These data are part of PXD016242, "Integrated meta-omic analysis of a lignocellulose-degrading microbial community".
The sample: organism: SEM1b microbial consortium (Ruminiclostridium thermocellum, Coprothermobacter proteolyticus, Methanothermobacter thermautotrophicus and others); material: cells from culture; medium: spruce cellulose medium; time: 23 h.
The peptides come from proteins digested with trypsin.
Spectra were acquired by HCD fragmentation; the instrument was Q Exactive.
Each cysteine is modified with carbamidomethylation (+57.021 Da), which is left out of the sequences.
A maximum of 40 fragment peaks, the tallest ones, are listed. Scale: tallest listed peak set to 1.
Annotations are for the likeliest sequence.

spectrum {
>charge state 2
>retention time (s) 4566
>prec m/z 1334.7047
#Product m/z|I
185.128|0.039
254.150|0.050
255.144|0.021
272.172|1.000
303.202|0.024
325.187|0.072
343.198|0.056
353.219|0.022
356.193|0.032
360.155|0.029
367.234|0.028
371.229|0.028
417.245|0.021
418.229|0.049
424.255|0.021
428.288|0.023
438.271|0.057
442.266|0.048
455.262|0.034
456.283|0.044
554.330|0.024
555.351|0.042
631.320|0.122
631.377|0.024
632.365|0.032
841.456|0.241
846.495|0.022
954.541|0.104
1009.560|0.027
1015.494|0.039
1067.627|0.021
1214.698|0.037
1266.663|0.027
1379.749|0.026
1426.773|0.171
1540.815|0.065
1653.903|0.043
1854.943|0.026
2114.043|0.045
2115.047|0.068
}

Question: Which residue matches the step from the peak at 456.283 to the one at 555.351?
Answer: Gap of 99.068 observed, consistent with residue mass 99.068 for valine (V).

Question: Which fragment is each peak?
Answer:
- b2+, 185.128
- y2-NH3+, 255.144
- y2+, 272.172
- b4-H2O+, 325.187
- b4+, 343.198
- int(PDF), 360.155
- int(ASLV), 371.229
- a5+, 428.288
- b5-H2O+, 438.271
- int(PLPF), 455.262
- b5+, 456.283
- b6+, 555.351
- y5+, 631.320
- y7+, 841.456
- y8+, 954.541
- b10+, 1015.494
- y9+, 1067.627
- y10+, 1214.698
- y12+, 1426.773
- y13+, 1540.815
- y14+, 1653.903
- y18+, 2114.043
- y18+ M+1, 2115.047

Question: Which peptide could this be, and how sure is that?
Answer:
1. AIASLVSDEELNPDFILPLPFDPR - 99%

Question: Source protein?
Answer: Malic protein NAD-binding protein (Cthe_0344, A3DCA3, Acetivibrio thermocellus), residues 346 to 369.

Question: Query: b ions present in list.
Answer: b2, b4, b5, b6 and b10.